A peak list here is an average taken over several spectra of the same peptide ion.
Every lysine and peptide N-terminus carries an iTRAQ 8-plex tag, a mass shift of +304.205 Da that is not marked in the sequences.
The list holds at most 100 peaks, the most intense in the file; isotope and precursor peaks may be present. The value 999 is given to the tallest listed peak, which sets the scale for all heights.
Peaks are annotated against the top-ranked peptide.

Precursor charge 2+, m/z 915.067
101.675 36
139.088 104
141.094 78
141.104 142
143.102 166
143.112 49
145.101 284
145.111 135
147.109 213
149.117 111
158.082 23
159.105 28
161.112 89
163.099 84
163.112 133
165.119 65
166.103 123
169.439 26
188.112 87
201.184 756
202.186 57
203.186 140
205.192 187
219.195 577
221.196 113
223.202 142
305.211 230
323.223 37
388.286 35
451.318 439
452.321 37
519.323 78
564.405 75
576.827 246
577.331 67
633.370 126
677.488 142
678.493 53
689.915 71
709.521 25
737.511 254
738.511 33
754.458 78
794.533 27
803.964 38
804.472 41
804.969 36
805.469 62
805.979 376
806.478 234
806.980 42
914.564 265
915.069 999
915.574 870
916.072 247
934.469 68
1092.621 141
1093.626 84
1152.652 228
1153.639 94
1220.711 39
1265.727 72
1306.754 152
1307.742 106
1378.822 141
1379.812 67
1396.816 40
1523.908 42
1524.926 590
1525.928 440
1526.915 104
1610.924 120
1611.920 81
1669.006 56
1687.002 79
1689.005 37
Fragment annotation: 451.318 [y1 +K] | 564.405 [y2 +L] | 677.488 [y3 +L] | 1092.621 [y7] | 737.511 [b1 +K] | 794.533 [b2 +G] | 519.323 [b4^2 +NE] | 1152.652 [b5 +D] | 576.827 [b5^2] | 1265.727 [b6 +L] | 633.370 [b6^2] | 1378.822 [b7 +L] | 689.915 [b7^2] | 709.521 [a1] | 915.069 [prec^2] | 305.211 [cleaved tag] | 452.321 [y1 iso1] | 577.331 [b5^2 iso1] | 678.493 [y3 iso1] | 738.511 [b1 iso1] | 915.574 [prec^2 iso1] | 916.072 [prec^2 iso2] | 1093.626 [y7 iso1] | 1153.639 [b5 iso1] | 1379.812 [b7 iso1]
Best match: KGNEDLLK, probability 99%
Mods: only the fixed ones | Chemical formula: C60[13C]21H141N20[15N]3O23 | Calculated mass: 1828.1186 Da | Bond coverage: 6 of 7 | Protein: L-cystine-binding protein TcyJ (tcyJ, P0AEM9) | Protein's organism: Escherichia coli

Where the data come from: Sample from Escherichia coli. Method used for fragmentation: HCD.